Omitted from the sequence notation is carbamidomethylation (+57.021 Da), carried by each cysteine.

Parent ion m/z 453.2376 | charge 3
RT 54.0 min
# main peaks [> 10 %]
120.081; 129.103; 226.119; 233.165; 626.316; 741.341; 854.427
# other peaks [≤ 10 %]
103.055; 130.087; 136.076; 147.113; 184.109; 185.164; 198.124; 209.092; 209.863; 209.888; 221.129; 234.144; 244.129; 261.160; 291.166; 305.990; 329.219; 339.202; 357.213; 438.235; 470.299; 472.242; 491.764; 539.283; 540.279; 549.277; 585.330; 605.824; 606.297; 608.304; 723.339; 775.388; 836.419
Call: FLDKLN[Deamidated]STFGSK - 99%
Molecular formula: C62H96N14O20 | Precursor error: -1.1 ppm | Explained intensity: 84% | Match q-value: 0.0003 | Protein: Oxidoreductase (CD630_16230, Q186H7) | Residues: 396-407 | Taxon: Clostridioides difficile | Residues whose order the peaks leave open: none
Peak identities: 147.11 (y_1), 234.14 (y_2), 291.17 (y_3), 438.24 (y_4), 539.28 (y_5), 626.32 (y_6), 741.34 (y_7), 854.43 (y_8), 491.76 (y_9 2+), 549.28 (y_10 2+), 605.82 (y_11 2+), 261.16 (b_2), 606.30 (b_11 2+), 129.10 (y_1-H2O), 130.09 (y_1-NH3), 608.30 (y_6-H2O), 836.42 (y_8-H2O), 244.13 (b_4-NH3 2+), 233.17 (a_2), 357.21 (LDK internal), 470.30 (LDKL internal), 472.24 (DKLN[Deamidated] internal), 120.08 (F immonium)

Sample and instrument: Taxonomy: Clostridioides difficile 630. Protein digestion was performed with trypsin. Acquisition: HCD on Q Exactive HF.